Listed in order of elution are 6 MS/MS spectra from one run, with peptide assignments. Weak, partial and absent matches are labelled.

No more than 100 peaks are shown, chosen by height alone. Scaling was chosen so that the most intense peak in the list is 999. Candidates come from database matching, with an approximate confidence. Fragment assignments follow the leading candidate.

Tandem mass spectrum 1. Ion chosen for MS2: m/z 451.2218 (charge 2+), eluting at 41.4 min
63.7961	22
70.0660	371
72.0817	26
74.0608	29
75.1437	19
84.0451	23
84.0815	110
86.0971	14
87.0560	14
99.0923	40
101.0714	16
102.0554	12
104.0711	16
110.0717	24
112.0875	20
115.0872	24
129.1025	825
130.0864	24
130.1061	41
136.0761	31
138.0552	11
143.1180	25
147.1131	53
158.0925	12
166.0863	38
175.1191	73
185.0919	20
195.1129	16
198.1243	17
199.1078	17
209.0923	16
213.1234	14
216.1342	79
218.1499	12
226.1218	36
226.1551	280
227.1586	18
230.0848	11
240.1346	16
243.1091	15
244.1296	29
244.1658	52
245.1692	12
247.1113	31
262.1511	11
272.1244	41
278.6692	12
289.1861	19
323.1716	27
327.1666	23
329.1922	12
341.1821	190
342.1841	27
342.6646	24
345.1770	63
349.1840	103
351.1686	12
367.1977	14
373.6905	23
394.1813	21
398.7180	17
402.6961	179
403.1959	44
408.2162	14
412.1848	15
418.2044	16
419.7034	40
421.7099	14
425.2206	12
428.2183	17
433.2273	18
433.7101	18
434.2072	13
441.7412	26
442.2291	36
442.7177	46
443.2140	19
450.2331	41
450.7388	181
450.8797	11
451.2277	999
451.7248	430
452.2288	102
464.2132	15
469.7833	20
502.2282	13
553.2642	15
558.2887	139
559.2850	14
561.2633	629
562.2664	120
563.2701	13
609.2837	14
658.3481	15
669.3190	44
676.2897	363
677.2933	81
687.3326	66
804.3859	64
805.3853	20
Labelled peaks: 70.0660 (imm P); 84.0815 (imm K-NH3); 112.0875 (imm R-NH3); 158.0925 (y1-NH3+); 175.1191 (y1+); 216.1342 (KD-CO internal); 226.1551 (b2+); 227.1586 (b2+ 13C); 244.1296 (KD internal); 262.1511 (y2+); 323.1716 (b3-H2O+); 341.1821 (b3+); 342.1841 (b3+ 13C); 349.1840 (y3+); 394.1813 (y7-NH3++); 402.6961 (y7++); 403.1959 (y7++ 13C); 464.2132 (y4+); 553.2642 (b5+); 561.2633 (y5+); 562.2664 (y5+ 13C); 563.2701 (y5+ 13C2); 676.2897 (y6+); 677.2933 (y6+ 13C); 804.3859 (y7+); 805.3853 (y7+ 13C)
Proposed peptide: PKDPDSSR (very high)

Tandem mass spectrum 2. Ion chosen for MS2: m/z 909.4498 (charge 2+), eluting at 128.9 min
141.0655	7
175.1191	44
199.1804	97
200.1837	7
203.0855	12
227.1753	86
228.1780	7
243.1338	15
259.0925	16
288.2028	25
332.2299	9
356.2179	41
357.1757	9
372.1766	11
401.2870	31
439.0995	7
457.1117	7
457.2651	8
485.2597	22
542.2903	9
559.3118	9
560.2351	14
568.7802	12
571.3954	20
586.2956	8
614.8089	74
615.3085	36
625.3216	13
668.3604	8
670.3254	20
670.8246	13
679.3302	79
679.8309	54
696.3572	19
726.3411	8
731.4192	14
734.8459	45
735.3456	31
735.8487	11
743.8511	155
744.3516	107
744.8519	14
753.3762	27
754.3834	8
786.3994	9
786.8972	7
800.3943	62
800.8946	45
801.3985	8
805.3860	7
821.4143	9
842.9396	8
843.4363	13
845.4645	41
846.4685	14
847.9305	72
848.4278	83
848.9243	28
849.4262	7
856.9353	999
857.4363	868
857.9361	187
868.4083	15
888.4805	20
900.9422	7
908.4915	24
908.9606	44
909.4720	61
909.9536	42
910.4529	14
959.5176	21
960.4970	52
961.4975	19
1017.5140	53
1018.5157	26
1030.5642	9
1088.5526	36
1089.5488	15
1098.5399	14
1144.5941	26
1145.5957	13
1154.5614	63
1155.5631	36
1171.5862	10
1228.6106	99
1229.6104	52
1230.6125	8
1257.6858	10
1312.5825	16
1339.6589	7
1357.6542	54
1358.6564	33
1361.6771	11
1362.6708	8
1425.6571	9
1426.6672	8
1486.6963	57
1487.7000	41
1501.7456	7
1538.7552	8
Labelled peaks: 203.0855 (b2+); 332.2299 (y3+); 560.2351 (b5+); 843.4363 (y17++); 888.4805 (y9+); 908.9606 (prec++); 959.5176 (y10+); 1030.5642 (y11+); 1144.5941 (y12+); 1145.5957 (y12+ 13C); 1257.6858 (y13+); 1501.7456 (y15+)
Proposed peptide: MAIDEINAAGGVEVDGKK selected as M+1 (low); or MAIDEIN(deam)AAGGVEVDGKK (very low)

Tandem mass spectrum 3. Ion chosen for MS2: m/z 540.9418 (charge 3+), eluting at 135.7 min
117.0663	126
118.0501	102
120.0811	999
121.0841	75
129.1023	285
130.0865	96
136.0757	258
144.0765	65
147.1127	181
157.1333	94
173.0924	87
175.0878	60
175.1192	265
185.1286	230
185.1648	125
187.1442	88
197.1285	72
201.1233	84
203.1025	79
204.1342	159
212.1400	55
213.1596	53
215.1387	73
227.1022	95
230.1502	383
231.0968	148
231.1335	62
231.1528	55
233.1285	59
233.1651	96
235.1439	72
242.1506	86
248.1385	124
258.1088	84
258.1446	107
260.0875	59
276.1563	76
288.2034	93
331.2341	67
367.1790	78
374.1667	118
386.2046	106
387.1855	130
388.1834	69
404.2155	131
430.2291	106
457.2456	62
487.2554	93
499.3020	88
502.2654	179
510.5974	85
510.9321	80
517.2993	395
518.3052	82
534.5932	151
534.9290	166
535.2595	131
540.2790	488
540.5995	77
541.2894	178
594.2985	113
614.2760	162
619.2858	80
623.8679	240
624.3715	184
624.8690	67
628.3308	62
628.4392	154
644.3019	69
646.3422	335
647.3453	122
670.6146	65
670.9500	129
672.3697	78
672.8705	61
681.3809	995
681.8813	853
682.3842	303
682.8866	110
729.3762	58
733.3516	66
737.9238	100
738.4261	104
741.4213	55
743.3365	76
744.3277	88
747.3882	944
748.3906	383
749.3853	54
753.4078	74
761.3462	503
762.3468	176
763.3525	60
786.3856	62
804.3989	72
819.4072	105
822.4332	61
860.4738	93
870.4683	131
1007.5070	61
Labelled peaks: no assignments
Proposed peptide: no confident match

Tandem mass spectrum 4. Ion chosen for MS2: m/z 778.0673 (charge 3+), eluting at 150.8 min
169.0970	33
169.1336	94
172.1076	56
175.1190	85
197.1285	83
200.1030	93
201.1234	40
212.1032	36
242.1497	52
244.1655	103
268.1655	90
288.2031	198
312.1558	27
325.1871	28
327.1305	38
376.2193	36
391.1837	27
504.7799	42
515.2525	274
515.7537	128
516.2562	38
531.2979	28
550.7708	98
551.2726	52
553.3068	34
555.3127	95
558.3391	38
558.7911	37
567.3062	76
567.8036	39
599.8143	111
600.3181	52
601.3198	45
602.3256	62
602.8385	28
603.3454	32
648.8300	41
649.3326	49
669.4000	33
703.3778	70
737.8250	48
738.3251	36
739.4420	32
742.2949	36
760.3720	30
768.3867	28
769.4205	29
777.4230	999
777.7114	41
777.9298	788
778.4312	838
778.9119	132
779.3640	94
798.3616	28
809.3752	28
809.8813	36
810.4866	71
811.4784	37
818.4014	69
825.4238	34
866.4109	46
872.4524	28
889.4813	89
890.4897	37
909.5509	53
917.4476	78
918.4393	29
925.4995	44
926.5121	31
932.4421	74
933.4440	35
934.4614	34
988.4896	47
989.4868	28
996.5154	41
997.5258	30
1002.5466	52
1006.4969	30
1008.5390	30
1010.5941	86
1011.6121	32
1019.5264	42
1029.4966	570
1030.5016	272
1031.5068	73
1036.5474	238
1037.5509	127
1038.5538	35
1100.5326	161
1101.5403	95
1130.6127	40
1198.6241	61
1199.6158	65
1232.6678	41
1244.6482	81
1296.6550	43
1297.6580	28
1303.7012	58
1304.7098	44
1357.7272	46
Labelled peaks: 169.0970 (AP internal); 169.1336 (PV-CO internal); 172.1076 (AQ-CO internal); 175.1190 (y1+); 197.1285 (PV internal); 200.1030 (AQ internal); 212.1032 (PN internal); 242.1497 (b2+); 268.1655 (PVA internal); 288.2031 (y2+); 327.1305 (PND internal); 515.2525 (y9++); 515.7537 (y9++ 13C); 516.2562 (y9++ 13C2); 550.7708 (y10++); 551.2726 (y10++ 13C); 558.7911 (b9-NH3++); 567.3062 (b9++); 567.8036 (b9++ 13C); 602.3256 (y5+); 648.8300 (y12++); 649.3326 (y12++ 13C); 669.4000 (b5+); 703.3778 (y6+); 818.4014 (y7+); 872.4524 (b7-NH3+); 889.4813 (b7+); 890.4897 (b7+ 13C); 932.4421 (y8+); 933.4440 (y8+ 13C); 1019.5264 (b8-NH3+); 1029.4966 (y9+); 1030.5016 (y9+ 13C); 1031.5068 (y9+ 13C2); 1036.5474 (b8+); 1037.5509 (b8+ 13C); 1038.5538 (b8+ 13C2); 1100.5326 (y10+); 1101.5403 (y10+ 13C); 1232.6678 (b10+); 1296.6550 (y12+); 1297.6580 (y12+ 13C); 1303.7012 (b11+); 1304.7098 (b11+ 13C)
Proposed peptide: IQLK(cam)EGYFPVAPNDTAQDIR (low); or IQLKE(cam)GYFPVAPNDTAQDIR (very low); or (cam)-IQLKEGYFPVAPNDTAQDIR (very low)

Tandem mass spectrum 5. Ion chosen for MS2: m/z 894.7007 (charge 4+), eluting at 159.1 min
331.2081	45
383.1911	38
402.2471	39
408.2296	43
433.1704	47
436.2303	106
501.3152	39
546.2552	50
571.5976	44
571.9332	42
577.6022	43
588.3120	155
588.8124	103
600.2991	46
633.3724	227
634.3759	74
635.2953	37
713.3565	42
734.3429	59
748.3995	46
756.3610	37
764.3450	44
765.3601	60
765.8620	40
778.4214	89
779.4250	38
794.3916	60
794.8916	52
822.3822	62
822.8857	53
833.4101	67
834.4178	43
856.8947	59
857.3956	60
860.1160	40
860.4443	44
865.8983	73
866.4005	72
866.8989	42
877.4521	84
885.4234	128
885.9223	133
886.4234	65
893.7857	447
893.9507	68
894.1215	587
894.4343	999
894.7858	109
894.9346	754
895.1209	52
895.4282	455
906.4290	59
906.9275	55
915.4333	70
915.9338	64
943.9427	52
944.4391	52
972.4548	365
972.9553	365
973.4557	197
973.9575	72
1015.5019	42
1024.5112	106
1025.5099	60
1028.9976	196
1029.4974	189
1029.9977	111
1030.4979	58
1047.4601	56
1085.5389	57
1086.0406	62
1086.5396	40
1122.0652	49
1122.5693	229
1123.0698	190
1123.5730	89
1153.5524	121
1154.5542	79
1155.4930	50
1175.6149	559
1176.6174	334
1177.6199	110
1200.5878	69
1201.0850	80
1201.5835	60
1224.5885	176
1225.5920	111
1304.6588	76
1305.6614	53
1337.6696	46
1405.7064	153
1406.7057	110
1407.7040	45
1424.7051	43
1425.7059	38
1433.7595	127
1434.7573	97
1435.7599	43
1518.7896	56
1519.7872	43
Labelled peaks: 402.2471 (y3+); 501.3152 (y4+); 577.6022 (b16+++); 588.3120 (y10++); 588.8124 (y10++ 13C); 756.3610 (b14-H2O++); 765.3601 (b14++); 765.8620 (b14++ 13C); 778.4214 (y6+); 779.4250 (y6+ 13C); 822.3822 (b15++); 822.8857 (b15++ 13C); 856.8947 (b16-H2O++); 857.3956 (b16-H2O++ 13C); 865.8983 (b16++); 866.4005 (b16++ 13C); 866.8989 (b16++ 13C2); 906.4290 (b17-H2O++); 906.9275 (b17-H2O++ 13C); 915.4333 (b17++); 915.9338 (b17++ 13C); 943.9427 (b18++); 944.4391 (b18++ 13C); 972.4548 (b19++); 972.9553 (b19++ 13C); 973.4557 (b19++ 13C2); 973.9575 (b19++ 13C3); 1028.9976 (b20++); 1029.4974 (b20++ 13C); 1029.9977 (b20++ 13C2); 1030.4979 (b20++ 13C3); 1047.4601 (b9+); 1085.5389 (b21++); 1086.0406 (b21++ 13C); 1086.5396 (b21++ 13C2); 1175.6149 (y10+); 1176.6174 (y10+ 13C); 1177.6199 (y10+ 13C2); 1200.5878 (b23++); 1201.0850 (b23++ 13C); 1201.5835 (b23++ 13C2); 1304.6588 (y11+); 1305.6614 (y11+ 13C); 1405.7064 (y12+); 1406.7057 (y12+ 13C); 1407.7040 (y12+ 13C2); 1518.7896 (y13+); 1519.7872 (y13+ 13C)
Proposed peptide: RAAEYM(ox)THAPNASINSVGGIITEPNSVNYVNLR selected as M+1 (high)

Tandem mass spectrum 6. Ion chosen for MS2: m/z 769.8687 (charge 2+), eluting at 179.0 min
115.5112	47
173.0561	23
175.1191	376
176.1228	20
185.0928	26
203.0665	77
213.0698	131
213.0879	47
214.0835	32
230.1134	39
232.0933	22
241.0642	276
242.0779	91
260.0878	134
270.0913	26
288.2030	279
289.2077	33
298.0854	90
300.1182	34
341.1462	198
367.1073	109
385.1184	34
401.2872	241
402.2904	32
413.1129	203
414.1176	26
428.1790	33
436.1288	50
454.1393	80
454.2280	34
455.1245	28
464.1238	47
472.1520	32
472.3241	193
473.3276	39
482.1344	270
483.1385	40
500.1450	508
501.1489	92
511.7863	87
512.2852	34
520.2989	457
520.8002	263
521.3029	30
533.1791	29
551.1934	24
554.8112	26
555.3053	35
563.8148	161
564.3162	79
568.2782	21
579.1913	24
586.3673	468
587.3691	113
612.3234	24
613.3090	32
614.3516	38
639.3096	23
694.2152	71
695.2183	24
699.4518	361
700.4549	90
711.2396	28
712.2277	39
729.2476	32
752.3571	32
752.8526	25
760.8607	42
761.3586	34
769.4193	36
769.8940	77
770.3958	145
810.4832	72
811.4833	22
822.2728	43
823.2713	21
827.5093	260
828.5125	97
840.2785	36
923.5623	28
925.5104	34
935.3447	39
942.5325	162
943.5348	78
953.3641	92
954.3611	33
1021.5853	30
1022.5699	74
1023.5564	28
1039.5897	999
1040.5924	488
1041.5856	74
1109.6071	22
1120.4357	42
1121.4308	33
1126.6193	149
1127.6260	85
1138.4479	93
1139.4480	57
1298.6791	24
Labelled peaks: 173.0561 (GD internal); 175.1191 (y1+); 176.1228 (y1+ 13C); 185.0928 (SP internal); 203.0665 (DS internal); 213.0698 (a2+); 213.0879 (PD internal); 241.0642 (b2+); 242.0779 (GDS-H2O internal); 260.0878 (GDS internal); 270.0913 (a3+); 288.2030 (y2+); 289.2077 (y2+ 13C); 298.0854 (b3+); 300.1182 (DSP internal); 341.1462 (PDQ internal); 385.1184 (a4+); 401.2872 (y3+); 402.2904 (y3+ 13C); 413.1129 (b4+); 414.1176 (b4+ 13C); 428.1790 (SPDQ internal); 454.2280 (PDQL internal); 472.1520 (a5+); 472.3241 (y4+); 473.3276 (y4+ 13C); 482.1344 (b5-H2O+); 483.1385 (b5-H2O+ 13C); 500.1450 (b5+); 501.1489 (b5+ 13C); 511.7863 (y9-NH3++); 512.2852 (y9-NH3++ 13C); 520.2989 (y9++); 520.8002 (y9++ 13C); 521.3029 (y9++ 13C2); 554.8112 (y10-H2O++); 555.3053 (y10-NH3++); 563.8148 (y10++); 564.3162 (y10++ 13C); 579.1913 (b6-H2O+); 586.3673 (y5+); 587.3691 (y5+ 13C); 612.3234 (y11-H2O++); 639.3096 (PDQLNA internal); 694.2152 (b7-H2O+); 695.2183 (b7-H2O+ 13C); 699.4518 (y6+); 700.4549 (y6+ 13C); 712.2277 (b7+); 760.8607 (prec-H2O++); 761.3586 (prec-H2O++ 13C); 810.4832 (y7-NH3+); 811.4833 (y7-NH3+ 13C); 822.2728 (b8-H2O+); 823.2713 (b8-H2O+ 13C); 827.5093 (y7+); 828.5125 (y7+ 13C); 840.2785 (b8+); 925.5104 (y8-NH3+); 942.5325 (y8+); 943.5348 (y8+ 13C); 953.3641 (b9+); 954.3611 (b9+ 13C); 1021.5853 (y9-H2O+); 1022.5699 (y9-NH3+); 1039.5897 (y9+); 1040.5924 (y9+ 13C); 1120.4357 (b11-H2O+); 1121.4308 (b11-H2O+ 13C); 1126.6193 (y10+); 1127.6260 (y10+ 13C); 1138.4479 (b11+); 1139.4480 (b11+ 13C); 1298.6791 (y12+)
Proposed peptide: C(pyrocam)PGDSPDQLNALIR (moderate)

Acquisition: Sample details: organism: Synechococcus; treatment: cyanophage infection. Peptides were generated by digestion with trypsin. The fragmentation method was HCD, and the measurements were made on Q Exactive.